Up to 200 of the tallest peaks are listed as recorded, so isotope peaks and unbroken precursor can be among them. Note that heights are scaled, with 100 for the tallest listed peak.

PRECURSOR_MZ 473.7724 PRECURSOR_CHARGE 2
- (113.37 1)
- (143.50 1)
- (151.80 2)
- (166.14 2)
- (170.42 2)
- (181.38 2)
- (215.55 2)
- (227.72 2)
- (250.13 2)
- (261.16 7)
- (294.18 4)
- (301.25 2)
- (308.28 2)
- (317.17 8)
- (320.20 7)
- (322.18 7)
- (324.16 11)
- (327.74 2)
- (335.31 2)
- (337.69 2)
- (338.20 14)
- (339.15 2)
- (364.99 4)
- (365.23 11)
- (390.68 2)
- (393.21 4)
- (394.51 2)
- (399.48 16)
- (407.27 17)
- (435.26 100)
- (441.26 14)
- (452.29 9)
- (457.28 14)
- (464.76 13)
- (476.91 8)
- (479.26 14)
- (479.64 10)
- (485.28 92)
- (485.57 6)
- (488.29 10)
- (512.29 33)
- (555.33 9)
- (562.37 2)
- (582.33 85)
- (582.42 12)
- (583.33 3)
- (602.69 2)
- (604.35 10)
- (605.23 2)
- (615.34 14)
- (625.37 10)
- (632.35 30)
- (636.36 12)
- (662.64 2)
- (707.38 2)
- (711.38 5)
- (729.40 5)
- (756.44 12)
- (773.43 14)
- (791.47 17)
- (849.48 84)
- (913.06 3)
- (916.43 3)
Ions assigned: none
Candidates, best first: none found

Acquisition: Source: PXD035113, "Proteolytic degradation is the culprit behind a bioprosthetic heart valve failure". organism=Homo sapiens. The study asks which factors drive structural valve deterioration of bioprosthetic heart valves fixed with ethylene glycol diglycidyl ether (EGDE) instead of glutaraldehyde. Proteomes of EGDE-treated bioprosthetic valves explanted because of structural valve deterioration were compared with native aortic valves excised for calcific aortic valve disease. The peptides result from digestion with trypsin. Acquisition instrument: maXis.